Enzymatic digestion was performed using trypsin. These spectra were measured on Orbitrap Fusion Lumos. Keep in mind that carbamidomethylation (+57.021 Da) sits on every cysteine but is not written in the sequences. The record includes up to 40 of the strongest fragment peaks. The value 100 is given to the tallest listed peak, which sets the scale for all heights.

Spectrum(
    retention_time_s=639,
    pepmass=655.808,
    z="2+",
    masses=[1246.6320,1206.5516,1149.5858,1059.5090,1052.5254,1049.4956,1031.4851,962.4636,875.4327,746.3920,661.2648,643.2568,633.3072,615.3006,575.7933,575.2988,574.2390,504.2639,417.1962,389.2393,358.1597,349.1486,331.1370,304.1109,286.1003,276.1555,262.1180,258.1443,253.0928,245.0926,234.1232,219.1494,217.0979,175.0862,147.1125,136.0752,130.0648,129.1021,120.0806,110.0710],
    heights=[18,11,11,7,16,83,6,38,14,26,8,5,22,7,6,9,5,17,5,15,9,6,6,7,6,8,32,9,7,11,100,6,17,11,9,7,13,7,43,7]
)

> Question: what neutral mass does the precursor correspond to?
Multiplying (m/z − 1.00728) by 2 gives a neutral mass of 1309.601 Da.

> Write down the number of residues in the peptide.
11 residues.

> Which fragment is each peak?
y1 +K 147.1125
y2 +E 276.1555
y3 +L 389.2393
y4 +D 504.2639
y5 +E 633.3072
y6 +I 746.3920
y7 +E 875.4327
y8 +S 962.4636
y9 +S 1049.4956
b2 +NF 262.1180
b3 +S 349.1486
y1-H2O 129.1021
y2-H2O 258.1443
y5-H2O 615.3006
y9-H2O 1031.4851
b2-NH3 245.0926
b3-H2O 331.1370
a2 234.1232
int(SSE-H2O) 286.1003
int(SSE) 304.1109
int(IED) 358.1597
int(SSEI) 417.1962
imm. F 120.0806

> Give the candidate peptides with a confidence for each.
* NFSSEIEDLEK (0.99)

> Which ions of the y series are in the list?
y1, y2, y3, y4, y5, y6, y7, y8 and y9.

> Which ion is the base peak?
m/z 234.1232, ion a2, the first 2 residues (NF), charge 1+, minus CO.

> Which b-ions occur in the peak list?
b2 and b3.

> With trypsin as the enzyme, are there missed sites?
Missed sites: 0.